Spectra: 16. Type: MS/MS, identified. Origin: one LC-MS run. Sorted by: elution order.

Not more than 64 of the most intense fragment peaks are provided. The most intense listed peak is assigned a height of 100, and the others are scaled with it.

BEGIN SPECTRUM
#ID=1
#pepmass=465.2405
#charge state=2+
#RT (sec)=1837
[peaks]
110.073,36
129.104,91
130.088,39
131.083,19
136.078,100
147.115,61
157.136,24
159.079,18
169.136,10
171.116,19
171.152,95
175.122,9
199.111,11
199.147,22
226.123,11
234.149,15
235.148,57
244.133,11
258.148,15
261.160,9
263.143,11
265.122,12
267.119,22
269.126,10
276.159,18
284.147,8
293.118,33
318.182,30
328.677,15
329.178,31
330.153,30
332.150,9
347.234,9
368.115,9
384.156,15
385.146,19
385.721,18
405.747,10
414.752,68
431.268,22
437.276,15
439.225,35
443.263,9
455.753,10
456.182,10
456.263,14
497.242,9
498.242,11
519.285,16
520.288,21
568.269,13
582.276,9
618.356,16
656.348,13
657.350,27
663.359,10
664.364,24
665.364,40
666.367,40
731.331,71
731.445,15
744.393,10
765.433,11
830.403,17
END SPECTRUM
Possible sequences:
- VVYEYEK (confidence 99%)
Elemental formula: C44H64N8O14; Monoisotopic mass: 928.4542 Da; Explained intensity: 38%; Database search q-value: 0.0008; Residues the ladder does not order: none
Matched peaks:
129.10 y_1-H2O
130.09 y_1-NH3
136.08 Y immonium
147.12 y_1
171.15 a_2
199.15 b_2
258.15 y_2-H2O
276.16 y_2
439.23 y_3
456.18 int YEY
568.27 y_4
731.33 y_5
830.40 y_6

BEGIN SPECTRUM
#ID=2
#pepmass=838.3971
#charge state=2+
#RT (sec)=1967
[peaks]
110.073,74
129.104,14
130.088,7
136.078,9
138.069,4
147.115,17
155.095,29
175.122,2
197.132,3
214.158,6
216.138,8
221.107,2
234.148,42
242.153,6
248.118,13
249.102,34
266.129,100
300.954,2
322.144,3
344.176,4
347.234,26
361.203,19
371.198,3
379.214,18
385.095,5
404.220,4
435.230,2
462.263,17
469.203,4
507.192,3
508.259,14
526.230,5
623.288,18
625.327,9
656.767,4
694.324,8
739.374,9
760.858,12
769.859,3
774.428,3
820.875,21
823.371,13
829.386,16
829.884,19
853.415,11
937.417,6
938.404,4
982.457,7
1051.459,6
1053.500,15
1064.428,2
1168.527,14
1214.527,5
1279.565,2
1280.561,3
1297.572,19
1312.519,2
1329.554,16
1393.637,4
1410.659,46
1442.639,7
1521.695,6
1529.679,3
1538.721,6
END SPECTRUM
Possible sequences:
- HQLEDAENNYDLSK (confidence 99%)
Elemental formula: C70H106N20O28; Monoisotopic mass: 1674.7485 Da; Explained intensity: 88%; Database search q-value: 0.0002; Residues the ladder does not order: none
Matched peaks:
110.07 H immonium
129.10 y_1-H2O
130.09 y_1-NH3
136.08 Y immonium
147.12 y_1
214.16 int QL-CO
216.14 y_2-H2O
234.15 y_2
242.15 int QL
248.12 b_2-H2O
249.10 b_2-NH3
266.13 b_2
347.23 y_3
361.20 b_3-H2O
371.20 int QLE
379.21 b_3
462.26 y_4
507.19 int NNYD
508.26 b_4
526.23 b_9++
623.29 b_5
625.33 y_5
656.77 b_11-NH3++
694.32 b_6
739.37 y_6
760.86 y_13-H2O++
769.86 y_13++
823.37 b_7
829.39 precursor-H2O++
829.88 precursor-NH3++
853.42 y_7
937.42 b_8
982.46 y_8
1051.46 b_9
1053.50 y_9
1168.53 y_10
1214.53 b_10
1279.57 y_11-H2O
1280.56 y_11-H2O M+1
1297.57 y_11
1312.52 b_11-NH3
1329.55 b_11
1393.64 y_12-NH3
1410.66 y_12
1442.64 b_12
1521.70 y_13-NH3
1529.68 b_13
1538.72 y_13

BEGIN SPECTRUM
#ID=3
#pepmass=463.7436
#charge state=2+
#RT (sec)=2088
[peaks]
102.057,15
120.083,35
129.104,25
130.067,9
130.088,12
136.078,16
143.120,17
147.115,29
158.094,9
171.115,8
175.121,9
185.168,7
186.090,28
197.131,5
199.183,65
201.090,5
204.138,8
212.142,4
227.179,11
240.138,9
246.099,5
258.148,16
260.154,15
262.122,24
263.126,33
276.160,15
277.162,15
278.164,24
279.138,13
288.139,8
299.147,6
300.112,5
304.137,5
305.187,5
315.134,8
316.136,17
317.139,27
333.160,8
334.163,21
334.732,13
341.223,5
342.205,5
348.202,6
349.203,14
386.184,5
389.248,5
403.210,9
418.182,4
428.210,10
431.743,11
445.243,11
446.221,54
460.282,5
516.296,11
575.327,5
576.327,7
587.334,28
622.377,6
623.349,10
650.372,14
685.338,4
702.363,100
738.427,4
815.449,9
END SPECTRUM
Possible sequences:
- M(+15.99)GVYALEK (confidence 90%)
Elemental formula: C41H67N9O13S; Monoisotopic mass: 925.4579 Da; Explained intensity: 18%; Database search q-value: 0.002; Residues the ladder does not order: M1-V3
Matched peaks:
102.06 E immonium
129.10 y_1-H2O
130.09 y_1-NH3
136.08 Y immonium
147.12 y_1
240.14 b_3-CH4SO
258.15 y_2-H2O
276.16 y_2
304.14 b_3
389.25 y_3
431.74 precursor-CH4SO++
460.28 y_4
623.35 y_5

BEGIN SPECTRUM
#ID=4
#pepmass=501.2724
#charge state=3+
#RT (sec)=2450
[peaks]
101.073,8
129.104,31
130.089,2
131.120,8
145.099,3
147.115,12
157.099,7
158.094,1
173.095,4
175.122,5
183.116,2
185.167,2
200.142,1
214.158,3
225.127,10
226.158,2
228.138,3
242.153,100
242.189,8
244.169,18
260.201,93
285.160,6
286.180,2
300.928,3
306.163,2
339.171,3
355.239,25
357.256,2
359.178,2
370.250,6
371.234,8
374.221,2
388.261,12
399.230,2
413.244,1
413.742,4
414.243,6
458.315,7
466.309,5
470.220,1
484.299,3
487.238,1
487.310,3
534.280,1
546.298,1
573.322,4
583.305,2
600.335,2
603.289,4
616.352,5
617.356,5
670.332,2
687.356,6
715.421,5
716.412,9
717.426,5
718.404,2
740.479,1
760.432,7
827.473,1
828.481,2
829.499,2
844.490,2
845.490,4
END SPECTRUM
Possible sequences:
- KLDMDLVNAQQAR (confidence 90%)
Elemental formula: C62H108N20O21S; Monoisotopic mass: 1500.7719 Da; Explained intensity: 8%; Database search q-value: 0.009; Residues the ladder does not order: K1-L2, D3-D5, L6-V7, A9-Q10, Q11-A12
Matched peaks:
101.07 Q immonium
158.09 y_1-NH3
175.12 y_1
242.19 b_2
374.22 y_3
573.32 y_5
603.29 b_5
670.33 y_6-NH3
687.36 y_6

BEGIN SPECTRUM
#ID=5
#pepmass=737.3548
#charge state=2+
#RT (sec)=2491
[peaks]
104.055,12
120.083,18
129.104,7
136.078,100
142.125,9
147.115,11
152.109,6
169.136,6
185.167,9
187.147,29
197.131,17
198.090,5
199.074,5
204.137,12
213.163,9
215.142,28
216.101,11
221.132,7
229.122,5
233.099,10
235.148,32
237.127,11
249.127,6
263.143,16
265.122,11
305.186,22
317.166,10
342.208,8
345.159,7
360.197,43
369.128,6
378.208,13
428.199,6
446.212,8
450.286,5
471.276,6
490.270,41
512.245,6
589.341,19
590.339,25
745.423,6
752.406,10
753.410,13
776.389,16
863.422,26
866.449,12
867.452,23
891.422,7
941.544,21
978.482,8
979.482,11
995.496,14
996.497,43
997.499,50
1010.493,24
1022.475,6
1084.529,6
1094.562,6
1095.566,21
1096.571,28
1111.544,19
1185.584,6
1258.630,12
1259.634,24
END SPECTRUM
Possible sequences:
- GGTFTFSGESEQVK (confidence 90%)
Elemental formula: C64H96N16O24; Monoisotopic mass: 1472.6783 Da; Explained intensity: 15%; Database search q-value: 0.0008; Residues the ladder does not order: G1-T3, G8-V13
Matched peaks:
120.08 F immonium
129.10 y_1-H2O
147.12 y_1
198.09 b_3-H2O
216.10 b_3
345.16 b_4-H2O
446.21 b_5-H2O
776.39 y_7
863.42 y_8
1010.49 y_9
1111.54 y_10
Probably co-isolated: LTYVENYVGQTGK [z=2] - y_2 204.14, b_2 215.14, y_3 305.19, b_3 378.21, y_5 490.27, y_6 589.34, y_7 752.41, y_8 866.45, y_9 995.50, y_10 1094.56

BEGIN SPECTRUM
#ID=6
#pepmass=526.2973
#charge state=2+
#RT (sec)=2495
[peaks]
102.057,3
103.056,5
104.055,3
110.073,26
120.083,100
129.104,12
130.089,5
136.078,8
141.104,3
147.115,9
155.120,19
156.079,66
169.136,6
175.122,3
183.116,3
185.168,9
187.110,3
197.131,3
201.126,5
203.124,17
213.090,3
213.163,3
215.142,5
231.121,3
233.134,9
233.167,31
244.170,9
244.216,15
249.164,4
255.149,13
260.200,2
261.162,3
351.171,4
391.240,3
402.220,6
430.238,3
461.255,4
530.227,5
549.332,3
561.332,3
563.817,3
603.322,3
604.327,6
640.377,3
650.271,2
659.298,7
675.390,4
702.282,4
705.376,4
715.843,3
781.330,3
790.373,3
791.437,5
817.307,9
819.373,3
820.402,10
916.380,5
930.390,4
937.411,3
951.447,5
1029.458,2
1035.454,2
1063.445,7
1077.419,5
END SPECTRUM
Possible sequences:
- M(+15.99)IEISTTIK (confidence 90%)
Elemental formula: C45H82N10O16S; Monoisotopic mass: 1050.5631 Da; Explained intensity: 7%; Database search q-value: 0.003; Residues the ladder does not order: M1-I2, E3-I4, S5-T7
Matched peaks:
104.06 M immonium
130.09 y_1-NH3
147.12 y_1
233.13 a_2
260.20 y_2
549.33 y_5
791.44 y_7

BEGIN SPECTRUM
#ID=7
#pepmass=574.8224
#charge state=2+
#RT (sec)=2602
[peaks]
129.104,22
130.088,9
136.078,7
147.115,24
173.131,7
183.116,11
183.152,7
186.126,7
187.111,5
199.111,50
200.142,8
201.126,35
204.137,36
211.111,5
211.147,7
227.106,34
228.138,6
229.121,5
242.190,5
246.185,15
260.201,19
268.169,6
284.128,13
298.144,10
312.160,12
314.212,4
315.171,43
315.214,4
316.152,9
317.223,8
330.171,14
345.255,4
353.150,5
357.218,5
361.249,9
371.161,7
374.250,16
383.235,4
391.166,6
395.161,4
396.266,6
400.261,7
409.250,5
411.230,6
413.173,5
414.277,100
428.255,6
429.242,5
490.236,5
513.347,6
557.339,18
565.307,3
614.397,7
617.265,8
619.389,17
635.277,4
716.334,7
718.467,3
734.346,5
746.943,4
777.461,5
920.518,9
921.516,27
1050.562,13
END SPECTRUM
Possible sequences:
- EVSDVPIYVK (confidence 99%)
Elemental formula: C53H85N11O17; Monoisotopic mass: 1147.6125 Da; Explained intensity: 23%; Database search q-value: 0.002; Residues the ladder does not order: E1-V2, P6-I7
Matched peaks:
129.10 y_1-H2O
130.09 y_1-NH3
136.08 Y immonium
147.12 y_1
201.13 a_2
211.11 b_2-H2O
229.12 b_2
246.19 y_2
298.14 b_3-H2O
316.15 b_3
409.25 y_3
413.17 b_4-H2O
619.39 y_5
718.47 y_6
920.52 y_8

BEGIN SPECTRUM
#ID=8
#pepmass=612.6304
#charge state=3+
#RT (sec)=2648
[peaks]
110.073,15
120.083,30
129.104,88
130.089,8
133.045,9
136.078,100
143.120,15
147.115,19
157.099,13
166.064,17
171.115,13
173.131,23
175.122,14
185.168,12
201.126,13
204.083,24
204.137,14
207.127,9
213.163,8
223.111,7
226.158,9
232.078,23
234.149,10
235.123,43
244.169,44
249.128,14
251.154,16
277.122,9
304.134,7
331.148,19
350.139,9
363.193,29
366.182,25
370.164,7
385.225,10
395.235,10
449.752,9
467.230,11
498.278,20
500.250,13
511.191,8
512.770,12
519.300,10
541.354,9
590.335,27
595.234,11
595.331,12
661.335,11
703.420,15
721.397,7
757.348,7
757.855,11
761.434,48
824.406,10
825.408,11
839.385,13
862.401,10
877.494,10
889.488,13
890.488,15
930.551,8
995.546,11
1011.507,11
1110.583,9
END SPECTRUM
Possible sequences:
- C(+57.02)AVM(+15.99)TFDPHPSMVLSK (confidence 90%)
Elemental formula: C79H126N20O24S3; Monoisotopic mass: 1834.8416 Da; Explained intensity: 32%; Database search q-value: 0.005; Residues the ladder does not order: C1-A2, M4-F6, P10-L14
Matched peaks:
110.07 H immonium
120.08 F immonium
129.10 y_1-H2O
130.09 y_1-NH3
133.05 a_1
147.12 y_1
204.08 a_2
232.08 b_2
234.15 y_2
331.15 b_3
449.75 y_8++
498.28 y_9++
511.19 int M(+15.99)TFD
761.43 y_7
995.55 y_9
1110.58 y_10
Probably co-isolated: LGYGEIATVSGR [z=2] - b_2 171.12, y_1 175.12, y_5 519.30, y_6 590.34, y_7 703.42, y_9 889.49

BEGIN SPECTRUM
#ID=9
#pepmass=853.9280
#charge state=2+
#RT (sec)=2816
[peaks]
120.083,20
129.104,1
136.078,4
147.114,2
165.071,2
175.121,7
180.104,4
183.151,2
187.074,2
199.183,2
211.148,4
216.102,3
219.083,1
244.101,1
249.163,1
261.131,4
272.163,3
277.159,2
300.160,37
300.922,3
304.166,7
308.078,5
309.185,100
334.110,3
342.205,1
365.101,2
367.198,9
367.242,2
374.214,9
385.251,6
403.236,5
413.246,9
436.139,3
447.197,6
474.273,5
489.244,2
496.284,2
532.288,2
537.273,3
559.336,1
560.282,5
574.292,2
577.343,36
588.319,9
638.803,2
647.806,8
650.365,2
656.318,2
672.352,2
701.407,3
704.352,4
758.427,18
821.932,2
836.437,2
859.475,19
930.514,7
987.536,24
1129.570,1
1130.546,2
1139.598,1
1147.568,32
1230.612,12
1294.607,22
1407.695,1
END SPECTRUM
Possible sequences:
- ADLIM(+15.99)C(+57.02)GATGLNAVER (confidence 99%)
Elemental formula: C69H119N21O25S2; Monoisotopic mass: 1705.8127 Da; Explained intensity: 56%; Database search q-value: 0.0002; Residues the ladder does not order: A1-D2
Matched peaks:
175.12 y_1
187.07 b_2
261.13 int IM(+15.99)
272.16 a_3
300.16 b_3
304.17 y_2
308.08 int M(+15.99)C(+57.02)
342.21 int DLI
365.10 int M(+15.99)C(+57.02)G
374.21 int LIM(+15.99)
385.25 a_4
403.24 y_3
413.25 b_4
436.14 int M(+15.99)C(+57.02)GA
474.27 y_4
489.24 int DLIM(+15.99)
496.28 b_5-CH4SO
532.29 a_5
560.28 b_5
574.29 y_11++
588.32 y_5
638.80 y_12-H2O++
647.81 y_12++
656.32 b_6-CH4SO
672.35 y_13-CH4SO++
701.41 y_6
704.35 y_13++
758.43 y_7
821.93 precursor-CH4SO++
859.48 y_8
930.51 y_9
987.54 y_10
1130.55 y_11-NH3
1147.57 y_11
1230.61 y_12-CH4SO
1294.61 y_12
1407.70 y_13

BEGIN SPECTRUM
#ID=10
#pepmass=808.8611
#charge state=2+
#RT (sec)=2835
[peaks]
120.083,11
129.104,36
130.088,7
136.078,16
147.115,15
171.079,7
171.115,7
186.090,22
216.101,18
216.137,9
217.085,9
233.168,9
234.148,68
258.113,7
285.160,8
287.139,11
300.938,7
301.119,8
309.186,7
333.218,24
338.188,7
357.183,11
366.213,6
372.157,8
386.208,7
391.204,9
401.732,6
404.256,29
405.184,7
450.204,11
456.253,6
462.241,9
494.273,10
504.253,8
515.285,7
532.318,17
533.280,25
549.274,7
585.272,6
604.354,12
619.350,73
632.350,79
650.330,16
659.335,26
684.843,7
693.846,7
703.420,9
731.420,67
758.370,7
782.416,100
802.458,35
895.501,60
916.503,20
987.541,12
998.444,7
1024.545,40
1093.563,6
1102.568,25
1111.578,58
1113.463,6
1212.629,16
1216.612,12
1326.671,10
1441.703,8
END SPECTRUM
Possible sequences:
- FLNEDGMIEDDYR (confidence 90%)
Elemental formula: C69H101N17O26S; Monoisotopic mass: 1615.6824 Da; Explained intensity: 5%; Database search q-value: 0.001; Residues the ladder does not order: F1-E4, G6-D11, Y12-R13
Matched peaks:
120.08 F immonium
136.08 Y immonium
233.17 a_2
338.19 y_2
504.25 b_4
998.44 y_8
1113.46 y_9

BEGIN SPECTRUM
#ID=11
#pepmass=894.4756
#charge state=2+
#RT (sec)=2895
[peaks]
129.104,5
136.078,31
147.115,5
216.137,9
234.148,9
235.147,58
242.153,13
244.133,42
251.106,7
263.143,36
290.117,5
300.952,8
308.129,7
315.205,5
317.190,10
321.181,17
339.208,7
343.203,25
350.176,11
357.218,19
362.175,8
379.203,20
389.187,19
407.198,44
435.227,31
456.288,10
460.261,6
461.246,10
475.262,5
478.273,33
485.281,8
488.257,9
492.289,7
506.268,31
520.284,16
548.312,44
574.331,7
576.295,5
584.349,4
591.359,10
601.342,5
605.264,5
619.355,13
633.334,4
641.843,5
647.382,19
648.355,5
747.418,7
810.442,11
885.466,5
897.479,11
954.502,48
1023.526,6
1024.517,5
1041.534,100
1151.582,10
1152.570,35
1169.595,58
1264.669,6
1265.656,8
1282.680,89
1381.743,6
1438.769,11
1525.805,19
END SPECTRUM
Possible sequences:
- VYSGVLQSGSYVLNSSK (confidence 99%)
Elemental formula: C79H126N20O27; Monoisotopic mass: 1786.9101 Da; Explained intensity: 87%; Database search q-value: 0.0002; Residues the ladder does not order: V1-Y2
Matched peaks:
129.10 y_1-H2O
136.08 Y immonium
147.12 y_1
216.14 y_2-H2O
234.15 y_2
235.15 a_2
242.15 int LQ
244.13 int SGV
251.11 int YS
263.14 b_2
290.12 int YSG-H2O
308.13 int YSG
321.18 y_3
350.18 b_3
357.22 int SGVL
379.20 a_4
389.19 b_4-H2O
407.20 b_4
435.23 y_4
478.27 a_5
488.26 b_5-H2O
506.27 b_5
548.31 y_5
576.30 y_11-H2O++
591.36 a_6
601.34 b_6-H2O
619.36 b_6
633.33 y_12-NH3++
641.84 y_12++
647.38 y_6
747.42 b_7
810.44 y_7
885.47 precursor-H2O++
897.48 y_8
954.50 y_9
1023.53 y_10-H2O
1024.52 y_10-NH3
1041.53 y_10
1151.58 y_11-H2O
1152.57 y_11-NH3
1169.60 y_11
1264.67 y_12-H2O
1265.66 y_12-NH3
1282.68 y_12
1381.74 y_13
1438.77 y_14
1525.81 y_15

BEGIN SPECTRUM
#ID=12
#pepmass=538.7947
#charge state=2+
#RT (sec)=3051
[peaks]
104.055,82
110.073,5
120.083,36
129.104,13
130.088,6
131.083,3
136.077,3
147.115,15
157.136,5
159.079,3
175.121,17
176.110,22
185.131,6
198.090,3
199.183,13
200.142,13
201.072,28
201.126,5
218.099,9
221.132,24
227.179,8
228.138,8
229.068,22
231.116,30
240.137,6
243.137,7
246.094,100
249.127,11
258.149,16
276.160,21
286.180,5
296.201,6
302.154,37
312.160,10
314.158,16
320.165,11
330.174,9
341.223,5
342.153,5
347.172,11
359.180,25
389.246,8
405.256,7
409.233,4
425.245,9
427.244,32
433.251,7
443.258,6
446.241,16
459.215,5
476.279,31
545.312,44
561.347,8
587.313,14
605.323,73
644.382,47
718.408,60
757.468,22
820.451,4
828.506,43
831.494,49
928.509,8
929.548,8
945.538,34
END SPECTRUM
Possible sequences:
- MNLIESIEK (confidence 99%)
Elemental formula: C46H81N11O16S; Monoisotopic mass: 1075.5583 Da; Explained intensity: 54%; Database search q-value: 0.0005; Residues the ladder does not order: none
Matched peaks:
104.06 M immonium
129.10 y_1-H2O
130.09 y_1-NH3
147.12 y_1
199.18 int LI-CO
200.14 int NL-CO
201.13 int SI
218.10 a_2
227.18 int LI
228.14 int NL
229.07 b_2-NH3
243.14 int IE
246.09 b_2
258.15 y_2-H2O
276.16 y_2
341.22 int NLI
342.15 b_3-NH3
359.18 b_3
389.25 y_3
443.26 int LIES
459.22 int ESIE
476.28 y_4
587.31 y_5-H2O
605.32 y_5
718.41 y_6
831.49 y_7
928.51 y_8-NH3
945.54 y_8
Probably co-isolated: FTALVVVGDR [z=2] - y_1 175.12, b_2 249.13, b_3 320.17, y_3 347.17, b_4 433.25, y_4 446.24, y_5 545.31, y_6 644.38, y_7 757.47, y_8 828.51

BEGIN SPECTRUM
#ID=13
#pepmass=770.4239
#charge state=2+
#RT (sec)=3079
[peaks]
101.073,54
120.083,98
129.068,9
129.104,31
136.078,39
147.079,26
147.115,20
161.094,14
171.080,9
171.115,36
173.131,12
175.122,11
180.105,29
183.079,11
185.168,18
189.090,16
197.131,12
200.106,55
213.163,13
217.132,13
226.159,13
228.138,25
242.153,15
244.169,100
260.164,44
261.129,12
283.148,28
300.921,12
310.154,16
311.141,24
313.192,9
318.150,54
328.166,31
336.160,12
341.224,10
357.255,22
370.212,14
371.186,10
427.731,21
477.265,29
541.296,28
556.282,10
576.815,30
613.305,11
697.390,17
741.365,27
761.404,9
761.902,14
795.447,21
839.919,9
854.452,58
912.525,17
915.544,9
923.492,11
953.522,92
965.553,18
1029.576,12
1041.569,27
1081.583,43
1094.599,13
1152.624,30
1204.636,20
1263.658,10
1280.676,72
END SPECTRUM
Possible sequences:
- KGTYYQLVQAQLGA (confidence 99%)
Elemental formula: C70H110N18O21; Monoisotopic mass: 1538.8093 Da; Explained intensity: 45%; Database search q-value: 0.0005; Residues the ladder does not order: K1-Y5, G13-A14
Matched peaks:
101.07 Q immonium
129.07 y_2-H2O
136.08 Y immonium
147.08 y_2
242.15 y_3-H2O
260.16 y_3
313.19 int AQL
328.17 int QAQ
341.22 int QLV
370.21 y_4-H2O
427.73 b_7++
477.27 b_8++
541.30 b_9++
576.82 b_10++
613.31 b_5
697.39 b_12++
741.37 b_6
761.90 precursor-NH3++
854.45 b_7
953.52 b_8
1081.58 b_9
1152.62 b_10
1263.66 b_11-NH3
1280.68 b_11
Probably co-isolated: STFYENDLNVIPK [z=2] - y_1 147.12, b_2 189.09, y_2 244.17, b_3 336.16, y_3 357.26, y_8 912.53, y_9 1041.57, y_10 1204.64

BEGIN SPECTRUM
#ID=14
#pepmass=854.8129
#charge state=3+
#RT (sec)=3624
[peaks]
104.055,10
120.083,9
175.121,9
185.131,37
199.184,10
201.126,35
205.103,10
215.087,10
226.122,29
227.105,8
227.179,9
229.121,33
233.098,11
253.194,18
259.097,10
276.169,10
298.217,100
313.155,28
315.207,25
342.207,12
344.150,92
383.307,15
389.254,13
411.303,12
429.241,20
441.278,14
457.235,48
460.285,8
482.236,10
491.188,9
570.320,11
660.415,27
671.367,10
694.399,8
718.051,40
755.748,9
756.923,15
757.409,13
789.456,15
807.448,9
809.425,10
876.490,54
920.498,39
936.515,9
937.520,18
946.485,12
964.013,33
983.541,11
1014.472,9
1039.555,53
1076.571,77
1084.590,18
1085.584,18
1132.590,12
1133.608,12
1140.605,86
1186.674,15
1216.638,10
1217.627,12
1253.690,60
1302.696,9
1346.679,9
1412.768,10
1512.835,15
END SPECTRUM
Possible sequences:
- LAILPQSPETPIGLSVHDLVSYGR (confidence 99%)
Elemental formula: C116H188N30O35; Monoisotopic mass: 2561.3853 Da; Explained intensity: 31%; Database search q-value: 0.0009; Residues the ladder does not order: L1-A2, P5-Q6, P8-E9, P11-I12, G13-L14, S15-V16, L19-G23
Matched peaks:
175.12 y_1
185.13 b_2
298.22 b_3
313.16 int PQS
383.31 a_4
411.30 b_4
694.40 y_6
755.75 y_21+++
756.92 y_14++
807.45 y_15++
809.43 y_7
920.50 y_17++
946.49 y_8
964.01 y_18++
1076.57 y_20++
1132.59 y_10
1302.70 y_12
1512.84 y_14
Probably co-isolated: DIDILTYSEGTILTR [z=2] - b_2 229.12, y_2 276.17, b_3 344.15, y_3 389.25, b_4 457.24, b_5 570.32, y_6 660.42, b_6 671.37, y_7 789.46, y_8 876.49, y_9 1039.56, y_10 1140.61, y_11 1253.69

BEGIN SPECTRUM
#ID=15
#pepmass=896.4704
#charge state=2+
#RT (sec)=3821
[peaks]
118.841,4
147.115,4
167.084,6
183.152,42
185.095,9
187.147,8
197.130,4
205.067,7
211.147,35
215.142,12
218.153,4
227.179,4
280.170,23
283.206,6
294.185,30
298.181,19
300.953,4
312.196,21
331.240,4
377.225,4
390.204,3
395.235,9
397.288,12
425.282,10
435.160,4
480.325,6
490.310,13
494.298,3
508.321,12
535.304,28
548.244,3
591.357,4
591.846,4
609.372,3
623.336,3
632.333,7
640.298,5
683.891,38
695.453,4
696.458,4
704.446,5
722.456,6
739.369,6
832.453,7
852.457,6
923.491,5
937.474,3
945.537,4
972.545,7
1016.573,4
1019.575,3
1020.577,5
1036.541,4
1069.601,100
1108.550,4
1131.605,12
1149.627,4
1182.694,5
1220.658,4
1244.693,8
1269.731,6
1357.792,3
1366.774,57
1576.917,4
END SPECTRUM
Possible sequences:
- M(+15.99)GTELLDALTVLENEK (confidence 90%)
Elemental formula: C76H130N18O29S; Monoisotopic mass: 1790.8972 Da; Explained intensity: 9%; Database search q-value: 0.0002; Residues the ladder does not order: M1-G2, T3-E4, T10-V11, L12-E13, N14-E15
Matched peaks:
147.12 y_1
205.07 b_2
390.20 y_3
435.16 b_4
548.24 b_5
632.33 y_5
832.45 y_7
945.54 y_8
1016.57 y_9
1131.61 y_10
1244.69 y_11

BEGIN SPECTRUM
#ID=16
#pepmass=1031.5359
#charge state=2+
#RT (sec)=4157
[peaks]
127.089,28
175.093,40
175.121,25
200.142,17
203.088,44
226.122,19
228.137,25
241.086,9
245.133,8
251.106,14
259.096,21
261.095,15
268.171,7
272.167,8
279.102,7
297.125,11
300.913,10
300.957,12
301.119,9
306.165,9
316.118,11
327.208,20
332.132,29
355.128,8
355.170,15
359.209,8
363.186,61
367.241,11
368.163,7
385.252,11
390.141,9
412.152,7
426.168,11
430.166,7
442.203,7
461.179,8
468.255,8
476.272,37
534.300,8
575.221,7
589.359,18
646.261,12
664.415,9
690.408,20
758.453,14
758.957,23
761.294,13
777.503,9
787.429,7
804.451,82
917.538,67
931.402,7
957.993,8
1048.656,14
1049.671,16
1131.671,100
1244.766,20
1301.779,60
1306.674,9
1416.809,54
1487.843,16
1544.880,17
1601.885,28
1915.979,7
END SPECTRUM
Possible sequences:
- AMEEGGADGLTLINTLLGMR (confidence 99%)
Elemental formula: C86H148N24O30S2; Monoisotopic mass: 2061.0235 Da; Explained intensity: 72%; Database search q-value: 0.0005; Residues the ladder does not order: A1-M2, T11-L12
Matched peaks:
175.09 a_2
175.12 y_1
200.14 int IN-CO
203.09 b_2
228.14 int IN
241.09 int EE-H2O
259.10 int EE
261.10 int ME
301.12 int GGAD
306.17 y_2
316.12 int EEG
332.13 b_3
363.19 y_3
385.25 int GLTL
390.14 int MEE
461.18 b_4
476.27 y_4
575.22 b_6
589.36 y_5
646.26 b_7
690.41 y_6
761.29 b_8
787.43 y_7-NH3
804.45 y_7
917.54 y_8
931.40 b_10
1131.67 y_10
1244.77 y_11
1301.78 y_12
1416.81 y_13
1487.84 y_14
1544.88 y_15
1601.89 y_16

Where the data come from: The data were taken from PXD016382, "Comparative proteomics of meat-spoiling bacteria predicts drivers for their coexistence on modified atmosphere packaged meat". Recorded for this sample: material: bacterial cells; medium: meat simulation medium; time: exponential growth phase. Cleaved with trypsin. The instrument in this experiment was Q Exactive HF-X; ions were fragmented by HCD.